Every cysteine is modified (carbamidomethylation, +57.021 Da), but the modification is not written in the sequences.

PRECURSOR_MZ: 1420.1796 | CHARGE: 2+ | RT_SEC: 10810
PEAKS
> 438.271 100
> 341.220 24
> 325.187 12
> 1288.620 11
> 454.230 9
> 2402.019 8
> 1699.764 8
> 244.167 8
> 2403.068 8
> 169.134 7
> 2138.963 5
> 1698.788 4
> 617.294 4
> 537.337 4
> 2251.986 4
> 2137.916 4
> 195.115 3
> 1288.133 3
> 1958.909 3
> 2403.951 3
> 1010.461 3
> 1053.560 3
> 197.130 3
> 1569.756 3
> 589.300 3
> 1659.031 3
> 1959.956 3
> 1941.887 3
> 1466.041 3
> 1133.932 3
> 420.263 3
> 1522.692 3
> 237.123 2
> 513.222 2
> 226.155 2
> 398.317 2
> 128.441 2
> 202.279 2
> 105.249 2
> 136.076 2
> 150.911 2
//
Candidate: TYPVQEYFLEDCIQMTHFVPPPK (very likely, 90%)
Mods: only the fixed ones | Theoretical neutral mass: 2838.3397 Da | Intensity explained: 72% | Bond coverage: 9 of 22 | Organism: Homo sapiens
Fragment matches: 244.167 = y2; 341.220 = y3; 438.271 = y4; 537.337 = y5; 1053.560 = y9; 1569.756 = y13; 1698.788 = y14; 1288.133 = y21(2+); 589.300 = b5; 226.155 = y2-18; 420.263 = y4-18; 1010.461 = b8-18; 2137.916 = b17-18; 237.123 = a2; 169.134 = internal PV-28; 195.115 = internal PP; 197.130 = internal PV; 325.187 = internal PVQ; 454.230 = internal PVQE; 617.294 = internal PVQEY; 136.076 = Imm-Y

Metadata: The sample was sourced from Homo sapiens. Enzyme: trypsin. Fragmentation used: HCD.